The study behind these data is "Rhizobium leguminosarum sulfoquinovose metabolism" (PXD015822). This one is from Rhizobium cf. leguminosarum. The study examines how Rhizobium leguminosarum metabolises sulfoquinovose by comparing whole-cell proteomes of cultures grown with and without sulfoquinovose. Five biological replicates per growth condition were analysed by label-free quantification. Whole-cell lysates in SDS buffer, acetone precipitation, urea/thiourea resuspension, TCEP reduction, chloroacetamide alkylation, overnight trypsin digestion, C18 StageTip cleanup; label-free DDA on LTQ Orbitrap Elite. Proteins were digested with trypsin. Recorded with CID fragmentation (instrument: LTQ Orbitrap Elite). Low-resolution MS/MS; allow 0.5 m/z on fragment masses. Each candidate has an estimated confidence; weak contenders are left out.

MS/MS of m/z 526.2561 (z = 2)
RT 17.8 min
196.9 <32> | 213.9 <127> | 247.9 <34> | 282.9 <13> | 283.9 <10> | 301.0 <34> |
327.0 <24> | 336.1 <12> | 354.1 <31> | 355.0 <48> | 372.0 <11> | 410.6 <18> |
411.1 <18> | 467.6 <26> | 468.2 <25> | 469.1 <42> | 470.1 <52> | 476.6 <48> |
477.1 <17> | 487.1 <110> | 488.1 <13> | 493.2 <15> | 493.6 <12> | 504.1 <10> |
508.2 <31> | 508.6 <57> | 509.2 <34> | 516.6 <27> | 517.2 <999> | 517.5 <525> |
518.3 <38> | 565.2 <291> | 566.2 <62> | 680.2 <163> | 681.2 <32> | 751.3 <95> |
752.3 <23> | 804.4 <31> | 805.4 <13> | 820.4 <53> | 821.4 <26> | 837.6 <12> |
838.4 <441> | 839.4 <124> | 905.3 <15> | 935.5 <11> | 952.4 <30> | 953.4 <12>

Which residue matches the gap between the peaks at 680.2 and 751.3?
Taking the difference yields 71.1, in agreement with alanine (A), residue mass 71.0.

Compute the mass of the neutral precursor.
Mass (neutral) 1050.498 Da, computed as (m/z − 1.00728) × 2.

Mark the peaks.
{"517.2": "precursor-H2O++", "838.4": "y8", "565.2": "y5", "680.2": "y6", "213.9": "b2", "839.4": "y8 13C", "487.1": "b5", "751.3": "y7", "820.4": "y8-H2O", "470.1": "b5-NH3", "355.0": "b4-NH3", "476.6": "y9++", "469.1": "b5-H2O", "301.0": "b3", "247.9": "y2", "196.9": "b2-NH3", "681.2": "y6 13C", "804.4": "b8", "354.1": "b4-H2O", "952.4": "y9", "468.2": "y4", "752.3": "y7 13C", "905.3": "b9", "488.1": "b5 13C", "805.4": "b8 13C", "953.4": "y9 13C"}

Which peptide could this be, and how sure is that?
VNSADPGYTK
How sure: near certain

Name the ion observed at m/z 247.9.
That's y2 at m/z 247.9, in other words the last 2 residues (TK), charge 1+.

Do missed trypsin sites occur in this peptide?
Zero missed sites.

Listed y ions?
y2, y4, y5, y6, y7, y8 and y9.